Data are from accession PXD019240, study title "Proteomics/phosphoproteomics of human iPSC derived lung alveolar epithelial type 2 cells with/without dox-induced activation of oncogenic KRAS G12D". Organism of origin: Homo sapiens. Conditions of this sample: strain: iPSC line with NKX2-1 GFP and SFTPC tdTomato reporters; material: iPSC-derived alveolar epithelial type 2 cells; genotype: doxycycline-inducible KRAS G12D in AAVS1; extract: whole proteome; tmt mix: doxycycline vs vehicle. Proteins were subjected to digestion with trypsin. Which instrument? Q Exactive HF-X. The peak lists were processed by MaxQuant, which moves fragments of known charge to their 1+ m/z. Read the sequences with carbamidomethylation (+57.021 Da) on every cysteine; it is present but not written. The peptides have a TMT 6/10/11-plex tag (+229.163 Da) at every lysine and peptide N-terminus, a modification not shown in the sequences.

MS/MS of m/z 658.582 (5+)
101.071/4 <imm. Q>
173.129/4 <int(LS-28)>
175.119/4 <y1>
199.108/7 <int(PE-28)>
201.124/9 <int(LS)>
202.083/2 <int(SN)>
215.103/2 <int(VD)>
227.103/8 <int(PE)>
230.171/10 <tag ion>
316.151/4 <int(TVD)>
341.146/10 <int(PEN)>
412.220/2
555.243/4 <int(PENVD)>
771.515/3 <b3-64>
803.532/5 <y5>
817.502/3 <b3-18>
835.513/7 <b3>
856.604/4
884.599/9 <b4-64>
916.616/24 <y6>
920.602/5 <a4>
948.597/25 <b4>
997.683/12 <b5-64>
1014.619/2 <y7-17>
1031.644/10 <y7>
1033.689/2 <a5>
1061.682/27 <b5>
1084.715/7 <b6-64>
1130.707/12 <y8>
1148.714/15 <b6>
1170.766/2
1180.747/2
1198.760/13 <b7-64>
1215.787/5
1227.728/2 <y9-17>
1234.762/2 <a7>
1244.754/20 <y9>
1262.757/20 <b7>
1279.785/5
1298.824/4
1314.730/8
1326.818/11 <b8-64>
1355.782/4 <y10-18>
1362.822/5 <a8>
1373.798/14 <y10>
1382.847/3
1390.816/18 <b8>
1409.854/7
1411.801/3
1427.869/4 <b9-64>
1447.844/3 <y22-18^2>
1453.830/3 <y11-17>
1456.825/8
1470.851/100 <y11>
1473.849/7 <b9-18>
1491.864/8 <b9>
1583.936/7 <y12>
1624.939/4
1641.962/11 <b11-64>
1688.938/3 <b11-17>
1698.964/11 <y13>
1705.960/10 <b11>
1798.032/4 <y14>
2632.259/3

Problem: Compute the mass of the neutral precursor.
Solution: Evaluating 5 × (m/z − 1.00728) gives 3287.874 Da.

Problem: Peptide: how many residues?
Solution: Residues: 23.

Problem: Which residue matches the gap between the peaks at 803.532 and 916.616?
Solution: Here the gap is 113.084, a match for leucine or isoleucine (L/I) with its residue mass of 113.084.

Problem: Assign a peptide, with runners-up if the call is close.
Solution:
1. M(ox)KTILSNQTVDIPENVDITLKGR (prob. 0.98)

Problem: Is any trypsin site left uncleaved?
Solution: It contains 2, located after K2 and K21.

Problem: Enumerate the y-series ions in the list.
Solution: y1, y5, y6, y7, y8, y9, y10, y11, y12, y13 and y14.

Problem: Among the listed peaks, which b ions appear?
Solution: b3, b4, b5, b6, b7, b8, b9 and b11.